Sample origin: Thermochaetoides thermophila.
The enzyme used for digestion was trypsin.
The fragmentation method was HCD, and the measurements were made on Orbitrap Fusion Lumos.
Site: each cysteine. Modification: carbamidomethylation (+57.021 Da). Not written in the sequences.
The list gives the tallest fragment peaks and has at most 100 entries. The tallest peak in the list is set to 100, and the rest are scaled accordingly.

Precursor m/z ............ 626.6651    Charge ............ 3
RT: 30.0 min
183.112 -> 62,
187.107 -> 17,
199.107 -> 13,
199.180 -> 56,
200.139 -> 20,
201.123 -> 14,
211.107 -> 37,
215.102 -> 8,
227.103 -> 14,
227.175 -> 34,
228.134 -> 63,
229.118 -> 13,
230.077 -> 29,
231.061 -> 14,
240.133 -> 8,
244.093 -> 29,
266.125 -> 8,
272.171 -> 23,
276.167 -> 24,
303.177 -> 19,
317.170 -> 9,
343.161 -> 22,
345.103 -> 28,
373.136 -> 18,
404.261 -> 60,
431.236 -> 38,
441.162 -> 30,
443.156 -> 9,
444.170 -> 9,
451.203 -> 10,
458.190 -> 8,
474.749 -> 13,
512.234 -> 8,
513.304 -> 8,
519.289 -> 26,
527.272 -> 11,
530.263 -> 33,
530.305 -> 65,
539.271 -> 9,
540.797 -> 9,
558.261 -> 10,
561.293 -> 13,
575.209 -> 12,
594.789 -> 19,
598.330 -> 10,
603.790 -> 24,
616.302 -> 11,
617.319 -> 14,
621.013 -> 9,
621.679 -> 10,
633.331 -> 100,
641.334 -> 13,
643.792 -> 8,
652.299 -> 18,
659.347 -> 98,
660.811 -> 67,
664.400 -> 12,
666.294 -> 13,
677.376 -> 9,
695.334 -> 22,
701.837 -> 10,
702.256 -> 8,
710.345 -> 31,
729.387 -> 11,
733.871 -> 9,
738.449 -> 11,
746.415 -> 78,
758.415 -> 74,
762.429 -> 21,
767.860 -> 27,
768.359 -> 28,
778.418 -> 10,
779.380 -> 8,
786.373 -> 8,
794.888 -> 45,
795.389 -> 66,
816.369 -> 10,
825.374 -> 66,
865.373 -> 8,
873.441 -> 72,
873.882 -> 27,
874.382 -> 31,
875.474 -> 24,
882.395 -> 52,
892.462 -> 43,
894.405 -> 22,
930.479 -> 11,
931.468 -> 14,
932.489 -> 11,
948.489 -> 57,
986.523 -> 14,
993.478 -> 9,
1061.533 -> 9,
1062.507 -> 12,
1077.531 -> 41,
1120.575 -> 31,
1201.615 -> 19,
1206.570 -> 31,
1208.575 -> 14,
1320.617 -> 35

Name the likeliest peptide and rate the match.
ILANHQTNLDVEVQQR (99%)

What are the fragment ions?
199.180 -> a2 | 227.175 -> b2 | 303.177 -> y2 | 343.161 -> int NLD | 431.236 -> y3 | 451.203 -> int ANHQ | 530.305 -> y4 | 641.334 -> y5-H2O | 659.347 -> y5 | 677.376 -> b6 | 733.871 -> y12^2 | 758.415 -> y6 | 778.418 -> b7 | 873.441 -> y7 | 892.462 -> b8 | 986.523 -> y8 | 1120.575 -> b10 | 1201.615 -> y10

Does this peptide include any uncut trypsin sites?
No.

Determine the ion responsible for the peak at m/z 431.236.
At m/z 431.236: y3, corresponding to the last 3 residues (QQR), charge 1+.

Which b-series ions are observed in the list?
b2, b6, b7, b8 and b10.

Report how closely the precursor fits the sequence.
With a calculated m/z of 626.6658, the error comes to -1.1 ppm.